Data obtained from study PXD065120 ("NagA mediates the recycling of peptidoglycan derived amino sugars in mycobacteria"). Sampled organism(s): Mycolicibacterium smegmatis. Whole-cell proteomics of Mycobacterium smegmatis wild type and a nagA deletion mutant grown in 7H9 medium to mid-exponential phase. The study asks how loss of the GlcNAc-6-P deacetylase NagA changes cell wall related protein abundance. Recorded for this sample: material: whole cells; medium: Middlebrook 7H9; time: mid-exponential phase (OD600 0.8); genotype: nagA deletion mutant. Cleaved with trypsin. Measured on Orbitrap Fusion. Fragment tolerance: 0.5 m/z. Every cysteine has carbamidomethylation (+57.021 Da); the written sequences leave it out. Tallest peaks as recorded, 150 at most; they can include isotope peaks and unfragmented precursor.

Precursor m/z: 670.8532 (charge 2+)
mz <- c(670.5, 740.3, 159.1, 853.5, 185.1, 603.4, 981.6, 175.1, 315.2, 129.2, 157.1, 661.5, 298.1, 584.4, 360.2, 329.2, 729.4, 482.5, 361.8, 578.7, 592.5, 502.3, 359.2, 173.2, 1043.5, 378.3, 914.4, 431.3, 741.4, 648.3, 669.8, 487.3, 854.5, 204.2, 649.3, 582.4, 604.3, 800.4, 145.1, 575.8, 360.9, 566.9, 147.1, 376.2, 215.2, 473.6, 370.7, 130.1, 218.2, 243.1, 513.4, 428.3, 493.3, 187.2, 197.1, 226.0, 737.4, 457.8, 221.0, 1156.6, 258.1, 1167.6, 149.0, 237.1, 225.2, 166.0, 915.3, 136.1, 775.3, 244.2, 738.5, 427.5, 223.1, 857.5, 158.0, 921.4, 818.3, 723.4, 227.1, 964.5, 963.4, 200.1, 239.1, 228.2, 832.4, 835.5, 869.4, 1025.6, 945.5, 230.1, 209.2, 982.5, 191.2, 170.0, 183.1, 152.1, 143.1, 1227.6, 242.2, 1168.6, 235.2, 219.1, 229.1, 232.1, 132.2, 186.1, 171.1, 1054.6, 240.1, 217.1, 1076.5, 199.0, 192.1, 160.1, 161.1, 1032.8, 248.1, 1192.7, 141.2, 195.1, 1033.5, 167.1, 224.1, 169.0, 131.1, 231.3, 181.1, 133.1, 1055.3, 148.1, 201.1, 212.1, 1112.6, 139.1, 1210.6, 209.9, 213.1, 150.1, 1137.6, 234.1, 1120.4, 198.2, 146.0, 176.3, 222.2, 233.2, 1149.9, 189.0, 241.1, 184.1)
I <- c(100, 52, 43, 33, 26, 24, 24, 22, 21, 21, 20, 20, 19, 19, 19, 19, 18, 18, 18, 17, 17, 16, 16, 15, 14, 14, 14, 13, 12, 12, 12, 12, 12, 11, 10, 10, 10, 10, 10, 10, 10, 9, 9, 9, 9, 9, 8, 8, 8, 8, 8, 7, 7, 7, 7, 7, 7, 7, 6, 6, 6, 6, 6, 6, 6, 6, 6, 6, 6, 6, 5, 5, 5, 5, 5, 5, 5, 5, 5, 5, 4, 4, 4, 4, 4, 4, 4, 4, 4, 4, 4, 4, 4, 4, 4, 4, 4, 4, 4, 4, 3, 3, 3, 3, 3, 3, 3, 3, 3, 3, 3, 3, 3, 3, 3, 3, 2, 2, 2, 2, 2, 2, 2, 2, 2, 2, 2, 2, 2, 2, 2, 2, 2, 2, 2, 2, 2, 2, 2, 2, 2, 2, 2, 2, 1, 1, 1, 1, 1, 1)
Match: IALENAHTICAK, 99%
Molecular formula: C57H97N17O18S | Theoretical neutral mass: 1339.6918 Da | Matched intensity: 21% | Source protein: proline dehydrogenase (MSMEI_4989, I7FRM7) | Species: Mycolicibacterium smegmatis
Assigned peaks: y1-18 at 129.2; y1 at 147.1; a2 at 157.1; b2 at 185.1; y2-18 at 200.1; y2 at 218.2; b3 at 298.1; y3-18 at 360.2; y3 at 378.3; y8^2 at 457.8; y10^2 at 578.7; y5 at 592.5; y6 at 729.4; y7 at 800.4; b8-18 at 832.4; y8 at 914.4; y8+i at 915.3; b9-18 at 945.5; y9-18 at 1025.6; y9 at 1043.5; y10 at 1156.6; y11-17 at 1210.6; y11 at 1227.6